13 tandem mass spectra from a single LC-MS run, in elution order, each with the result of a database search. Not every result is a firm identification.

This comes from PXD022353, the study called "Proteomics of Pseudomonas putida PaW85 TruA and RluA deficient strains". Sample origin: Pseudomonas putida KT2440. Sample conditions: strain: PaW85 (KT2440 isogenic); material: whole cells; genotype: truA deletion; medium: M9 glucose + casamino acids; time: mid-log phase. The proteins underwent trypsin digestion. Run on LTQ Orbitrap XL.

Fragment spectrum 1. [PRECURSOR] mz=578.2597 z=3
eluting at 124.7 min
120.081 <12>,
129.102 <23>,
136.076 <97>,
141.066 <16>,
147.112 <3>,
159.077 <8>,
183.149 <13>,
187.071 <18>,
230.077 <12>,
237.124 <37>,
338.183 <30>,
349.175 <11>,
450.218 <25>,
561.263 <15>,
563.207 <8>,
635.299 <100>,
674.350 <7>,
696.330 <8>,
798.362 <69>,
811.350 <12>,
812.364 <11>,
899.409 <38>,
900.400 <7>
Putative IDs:
1. ADDNFASLTYGQTSDK, very high, 99%
Theoretical neutral mass: 1731.7588 Da
Error: -0.9 ppm
Matched intensity: 73%
Protein: Outer membrane protein H1 (oprH, Q88NM2)
Peptide ends: one end was not made by the enzyme
Stretches of unproven order: A1-D2, D3-F5, A6-L8, G11-Q12, S14-D15
Peaks accounted for:
635.299	y6
136.076	Y immonium
798.362	y7
899.409	y8
450.218	y4
129.102	y1-H2O
187.071	b2
230.077	DN internal
120.081	F immonium
349.175	y3
563.207	b5
159.077	a2
147.112	y1

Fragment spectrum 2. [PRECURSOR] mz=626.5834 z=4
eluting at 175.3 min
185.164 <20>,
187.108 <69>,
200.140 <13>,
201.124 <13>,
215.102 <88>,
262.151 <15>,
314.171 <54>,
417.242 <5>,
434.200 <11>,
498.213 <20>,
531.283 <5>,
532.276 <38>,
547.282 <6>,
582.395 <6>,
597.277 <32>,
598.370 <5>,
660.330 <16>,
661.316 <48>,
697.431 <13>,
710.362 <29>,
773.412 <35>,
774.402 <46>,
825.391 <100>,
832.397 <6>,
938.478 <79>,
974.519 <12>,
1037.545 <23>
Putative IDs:
1. GKIIGIDLGTTNSC[Carbamidomethyl]VSILEN[Deamidated]GNVK, moderate, 80%
2. GKIIGIDLGTTNSC[Carbamidomethyl]VSILENGN[Deamidated]VK, very low, 5%
Protein: Chaperone protein DnaK (dnaK, Q88DU2)
Peaks accounted for (best match):
661.316	y6
774.402	y7
532.276	y5
697.431	b7
974.519	y9
582.395	b6
417.242	y4

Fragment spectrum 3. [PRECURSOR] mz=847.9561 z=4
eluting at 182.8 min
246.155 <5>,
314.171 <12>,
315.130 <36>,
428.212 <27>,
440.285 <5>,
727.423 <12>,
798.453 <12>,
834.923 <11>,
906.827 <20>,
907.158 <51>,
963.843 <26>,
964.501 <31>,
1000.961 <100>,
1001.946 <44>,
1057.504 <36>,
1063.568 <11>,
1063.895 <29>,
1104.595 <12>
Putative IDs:
1. VVDALGNPIDGKGPLGNTQTDAVEKVAPGVIWR at M+2, low, 45%
2. VVDALGN[Deamidated]PIDGKGPLGNTQTDAVEKVAPGVIWR at M+1, very low, 10%
Peaks accounted for (best match):
907.158	y26 3+ isotope
1063.895	y31 3+ isotope
963.843	y28 3+
906.827	y26 3+
314.171	b3
1104.595	y21 2+
727.423	y6
798.453	y7
1063.568	y31 3+

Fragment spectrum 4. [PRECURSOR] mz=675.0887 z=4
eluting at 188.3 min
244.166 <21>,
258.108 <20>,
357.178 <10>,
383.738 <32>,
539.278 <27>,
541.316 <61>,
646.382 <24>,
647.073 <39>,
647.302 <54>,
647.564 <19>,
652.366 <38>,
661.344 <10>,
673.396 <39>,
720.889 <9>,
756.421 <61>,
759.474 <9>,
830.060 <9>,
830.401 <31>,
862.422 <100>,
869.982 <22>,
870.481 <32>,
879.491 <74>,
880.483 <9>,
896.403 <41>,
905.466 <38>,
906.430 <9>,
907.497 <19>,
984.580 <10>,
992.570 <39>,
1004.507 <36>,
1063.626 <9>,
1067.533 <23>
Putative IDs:
1. ANNGDAWVEAAGKEMAPPQISAEVLK at M+1, low, 50%
2. ANN[Deamidated]GDAWVEAAGKEMAPPQISAEVLK, very low, 5%
Peaks accounted for (best match):
541.316	y10 2+
896.403	b18-H2O 2+
870.481	y17 2+
646.382	y6
984.580	y9
759.474	y7
1063.626	y10-H2O

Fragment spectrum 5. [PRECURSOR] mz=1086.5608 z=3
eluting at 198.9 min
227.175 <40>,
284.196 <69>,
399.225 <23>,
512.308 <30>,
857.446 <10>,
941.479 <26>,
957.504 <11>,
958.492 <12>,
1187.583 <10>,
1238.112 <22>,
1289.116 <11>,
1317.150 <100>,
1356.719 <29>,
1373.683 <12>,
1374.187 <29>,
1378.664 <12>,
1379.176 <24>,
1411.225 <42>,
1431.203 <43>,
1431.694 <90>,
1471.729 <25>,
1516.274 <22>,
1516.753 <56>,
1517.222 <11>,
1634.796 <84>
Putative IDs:
1. IIGIDLGTTNSC[Carbamidomethyl]VSILEN[Deamidated]GNVKVIENAEGAR, high, 90%
Theoretical neutral mass: 3256.6609 Da
Error: -0.1 ppm
Matched intensity: 72%
Protein: Chaperone protein DnaK (dnaK, Q88DU2)
Stretches of unproven order: G7-T8, N10-V13, L16-E17, G19-K22, V23-R31
Peaks accounted for:
1317.150	y25 2+
1431.694	b14
284.196	b3
1431.203	y27 2+
227.175	b2
512.308	b5
1356.719	y13
1374.187	y26 2+ isotope
941.479	y9-NH3
1471.729	y14
399.225	IGID internal
1516.274	y29 2+
1238.112	y23 2+
1373.683	y26 2+
958.492	y9
957.504	y18 2+
857.446	y16 2+
1187.583	y22 2+

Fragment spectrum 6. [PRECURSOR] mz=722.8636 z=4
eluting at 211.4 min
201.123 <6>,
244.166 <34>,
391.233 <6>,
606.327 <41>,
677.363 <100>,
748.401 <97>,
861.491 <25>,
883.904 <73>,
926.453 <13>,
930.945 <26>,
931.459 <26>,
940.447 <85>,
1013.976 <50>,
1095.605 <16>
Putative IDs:
1. C[Carbamidomethyl]EKVDDTYVLRDGASGLFLAASQFPK at M+1, high, 90%
Theoretical neutral mass: 2886.4222 Da
Matched intensity: 85%
Protein: DNA topoisomerase 1 (topA, Q88KZ9)
Stretches of unproven order: C1-G16, S22-Q23, P25-K26
Peaks accounted for:
677.363	y6
748.401	y7
940.447	b17 2+
883.904	b16 2+
1013.976	b18 2+
606.327	y5
244.166	y2
861.491	y8
391.233	y3

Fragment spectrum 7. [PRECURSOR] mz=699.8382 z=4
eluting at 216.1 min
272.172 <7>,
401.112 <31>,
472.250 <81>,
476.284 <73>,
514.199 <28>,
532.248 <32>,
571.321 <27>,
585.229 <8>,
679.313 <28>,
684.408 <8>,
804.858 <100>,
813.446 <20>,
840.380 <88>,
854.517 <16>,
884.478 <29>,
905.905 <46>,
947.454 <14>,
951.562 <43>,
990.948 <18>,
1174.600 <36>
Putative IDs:
1. GTGIAATELGLMAGADRAEGC[Carbamidomethyl]LFGNGER at M+2, low, 60%
Peaks accounted for:
804.858	y15 2+
840.380	y16 2+
905.905	y17 2+
532.248	y5
679.313	y6
990.948	y19 2+

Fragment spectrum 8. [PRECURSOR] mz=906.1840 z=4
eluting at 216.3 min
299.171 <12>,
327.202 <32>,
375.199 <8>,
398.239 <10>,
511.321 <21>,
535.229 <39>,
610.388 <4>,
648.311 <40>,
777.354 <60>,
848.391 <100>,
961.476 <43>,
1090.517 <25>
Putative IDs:
1. LVNLAVETGC[Carbamidomethyl]DALHPGYGFLSENAELAEIC[Carbamidomethyl]AER at M+3, low, 55%
2. LVNLAVETGC[Carbamidomethyl]DALHPGYGFLSEN[Deamidated]AELAEIC[Carbamidomethyl]AER at M+2, very low, 35%
Protein: Biotin carboxylase (pycA, Q88C36)
Peaks accounted for (best match):
848.391	y7
777.354	y6
961.476	y8
648.311	y5
535.229	y4
327.202	b3
1090.517	y9
511.321	b5
299.171	NLA internal
398.239	VNLA internal
375.199	y3
610.388	b6

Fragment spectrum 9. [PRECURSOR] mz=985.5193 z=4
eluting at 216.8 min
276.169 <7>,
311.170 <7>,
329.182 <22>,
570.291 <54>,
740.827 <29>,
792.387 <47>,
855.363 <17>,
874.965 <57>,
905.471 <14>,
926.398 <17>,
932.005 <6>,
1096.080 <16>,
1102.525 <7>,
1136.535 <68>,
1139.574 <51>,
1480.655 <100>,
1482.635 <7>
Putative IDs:
1. GTGLDVYEKEPLSDSPLFKLPNALTLPHIGSATAETR at M+1, low, 60%
Peaks accounted for:
874.965	y17 2+
570.291	y11 2+
1139.574	y11
792.387	y8
329.182	b4
905.471	y9
276.169	y2
311.170	b4-H2O

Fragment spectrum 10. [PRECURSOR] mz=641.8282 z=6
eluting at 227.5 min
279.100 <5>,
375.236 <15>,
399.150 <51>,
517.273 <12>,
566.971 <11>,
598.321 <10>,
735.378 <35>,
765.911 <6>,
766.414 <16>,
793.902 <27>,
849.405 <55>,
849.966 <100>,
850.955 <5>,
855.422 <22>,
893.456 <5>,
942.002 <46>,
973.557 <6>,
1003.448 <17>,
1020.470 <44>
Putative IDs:
1. EGSITSVQAVYVPADDLTDPSPATTFAHLDATVVLSR at M+2, low, 60%
Peaks accounted for:
849.966	y16 2+
399.150	PADD internal
942.002	y18 2+
855.422	b9-H2O
766.414	y14 2+ isotope
375.236	y3
566.971	y16 3+
973.557	y9
765.911	y14 2+
893.456	y17 2+

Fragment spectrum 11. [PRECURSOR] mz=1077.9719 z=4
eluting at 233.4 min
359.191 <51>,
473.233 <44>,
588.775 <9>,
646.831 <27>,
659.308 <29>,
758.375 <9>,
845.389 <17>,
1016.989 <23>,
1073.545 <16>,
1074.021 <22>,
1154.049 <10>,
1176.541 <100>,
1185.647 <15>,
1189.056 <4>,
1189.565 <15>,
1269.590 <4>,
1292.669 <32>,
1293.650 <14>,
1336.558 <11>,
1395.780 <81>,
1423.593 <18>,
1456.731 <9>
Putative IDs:
1. LQSPEDRDKLDGLYEC[Carbamidomethyl]ILC[Carbamidomethyl]AC[Carbamidomethyl]C[Carbamidomethyl]STSC[Carbamidomethyl]PSFWWNPDK at M+1, high, 90%
Theoretical neutral mass: 4306.8527 Da
Matched intensity: 55%
Protein: Succinate dehydrogenase iron-sulfur subunit (sdhB, Q88FA8)
Stretches of unproven order: L1-I17, L18-A20, C21-T24, S25-C26, P27-F29, P33-K35
Peaks accounted for:
1176.541	y9
359.191	y3
473.233	y4
659.308	y5
1016.989	b17 2+
1423.593	y11
845.389	y6
1189.565	b20 2+ isotope
588.775	y9 2+
1189.056	b20 2+

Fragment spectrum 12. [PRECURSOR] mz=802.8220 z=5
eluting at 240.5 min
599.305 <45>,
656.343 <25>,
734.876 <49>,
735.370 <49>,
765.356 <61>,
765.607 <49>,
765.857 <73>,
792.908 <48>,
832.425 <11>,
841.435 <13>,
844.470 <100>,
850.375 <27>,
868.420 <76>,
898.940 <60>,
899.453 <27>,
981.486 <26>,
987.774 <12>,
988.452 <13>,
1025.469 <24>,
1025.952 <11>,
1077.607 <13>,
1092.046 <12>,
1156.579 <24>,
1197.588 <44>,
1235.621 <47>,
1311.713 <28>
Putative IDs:
1. GAGLDVFVHEPLPIDSPLLQLDNVVATPHIGSATEETR at M+2, low, 60%
Peaks accounted for:
898.940	y17 2+
734.876	y14 2+
1235.621	b12
599.305	y11 2+
1197.588	y11
1311.713	b25-NH3 2+
850.375	y8
841.435	y16 2+
832.425	y16-H2O 2+

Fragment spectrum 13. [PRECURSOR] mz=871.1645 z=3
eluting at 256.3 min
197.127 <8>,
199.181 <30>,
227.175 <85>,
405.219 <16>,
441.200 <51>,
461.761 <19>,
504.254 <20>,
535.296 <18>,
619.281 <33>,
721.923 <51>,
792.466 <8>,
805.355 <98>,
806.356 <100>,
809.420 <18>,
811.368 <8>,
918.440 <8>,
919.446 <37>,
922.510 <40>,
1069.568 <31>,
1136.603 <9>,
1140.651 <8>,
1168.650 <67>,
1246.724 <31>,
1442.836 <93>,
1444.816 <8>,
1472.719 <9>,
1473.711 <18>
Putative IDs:
1. QRPGALDAIFVPVGGGGLIAGIAAYVK at M+1, low, 60%
Peaks accounted for:
1442.836	y16
227.175	LI internal
1168.650	b11
721.923	y16 2+
922.510	b9
1246.724	y14
1069.568	b10
199.181	LI-CO internal
461.761	b9 2+
535.296	b10 2+
809.420	b8
405.219	b8 2+
792.466	y8
197.127	VP internal
1140.651	a11